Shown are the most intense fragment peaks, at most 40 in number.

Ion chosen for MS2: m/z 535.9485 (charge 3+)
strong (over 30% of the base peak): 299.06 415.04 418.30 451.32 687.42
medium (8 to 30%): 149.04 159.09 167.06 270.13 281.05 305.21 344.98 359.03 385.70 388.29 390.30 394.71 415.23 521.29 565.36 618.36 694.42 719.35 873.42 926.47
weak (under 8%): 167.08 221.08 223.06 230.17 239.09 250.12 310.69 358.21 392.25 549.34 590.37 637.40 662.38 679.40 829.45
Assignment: (tmtpro)-IMS(ph)PNNNK(tmtpro)
ID confidence: 0.99
Modifications: a TMTpro tag on the N-terminus, phosphorylation on S3 and a TMTpro tag on K8 | Calculated mass: 1604.8243 Da | Backbone bonds with an ion: 5 of 7 | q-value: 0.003 | Protein: Tyrosine-protein kinase BAZ1B (Baz1b, Q9Z277) | Protein positions: 372-379 | Organism: Mus musculus | Residues whose order the peaks leave open: S3-N5
Labelled peaks:
mz,ion
418.30,b1
451.32,y1
305.21,whole tag
618.36,b3-H3PO4
565.36,y2
390.30,a1
549.34,b2
829.45,b5-H3PO4
679.40,y3
662.38,y3-NH3

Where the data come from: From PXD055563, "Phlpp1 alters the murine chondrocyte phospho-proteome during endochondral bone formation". The sample was obtained from Mus musculus. Conditions of this sample: material: chondrocytes; extract: phosphopeptide enriched (Fe-NTA); fraction: 04. Proteins were cut into peptides with trypsin. Data acquired on Orbitrap Fusion Lumos.